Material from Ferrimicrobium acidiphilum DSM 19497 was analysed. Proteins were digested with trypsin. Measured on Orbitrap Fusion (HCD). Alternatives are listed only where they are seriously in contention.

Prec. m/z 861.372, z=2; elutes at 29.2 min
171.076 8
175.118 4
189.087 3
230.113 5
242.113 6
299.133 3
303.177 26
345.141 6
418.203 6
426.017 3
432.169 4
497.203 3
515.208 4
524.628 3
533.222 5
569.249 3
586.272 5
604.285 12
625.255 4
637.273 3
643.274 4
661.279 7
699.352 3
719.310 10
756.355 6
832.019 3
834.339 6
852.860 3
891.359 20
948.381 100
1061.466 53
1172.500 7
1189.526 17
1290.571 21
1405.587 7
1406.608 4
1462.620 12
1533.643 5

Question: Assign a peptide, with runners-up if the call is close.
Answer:
1. STAGN[+0.9840]TQLGGDDWDQR | 99%

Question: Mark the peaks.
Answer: 171.08 -> b2-H2O | 175.12 -> y1 | 189.09 -> b2 | 230.11 -> internal TQ | 242.11 -> b3-H2O | 299.13 -> b4-H2O | 303.18 -> y2 | 345.14 -> internal N[+0.9840]TQ | 418.20 -> y3 | 432.17 -> b5 | 515.21 -> b6-H2O | 533.22 -> b6 | 586.27 -> y4-H2O | 604.29 -> y4 | 637.27 -> y11-NH3(2+) | 643.27 -> b7-H2O | 661.28 -> b7 | 719.31 -> y5 | 756.36 -> b8-H2O | 834.34 -> y6 | 852.86 -> parent-NH3(2+) | 891.36 -> y7 | 948.38 -> y8 | 1061.47 -> y9 | 1172.50 -> y10-NH3 | 1189.53 -> y10 | 1290.57 -> y11 | 1405.59 -> y12 | 1462.62 -> y13 | 1533.64 -> y14

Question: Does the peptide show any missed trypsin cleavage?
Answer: No missed sites.

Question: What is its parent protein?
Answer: Chaperone protein DnaK (dnaK, A0A0D8FY77), residues 192 to 207.

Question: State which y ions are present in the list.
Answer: y1, y2, y3, y4, y5, y6, y7, y8, y9, y10, y11, y12, y13 and y14.

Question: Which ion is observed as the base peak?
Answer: The signal at m/z 948.381 corresponds to y8, namely the last 8 residues (GGDDWDQR), charge 1+.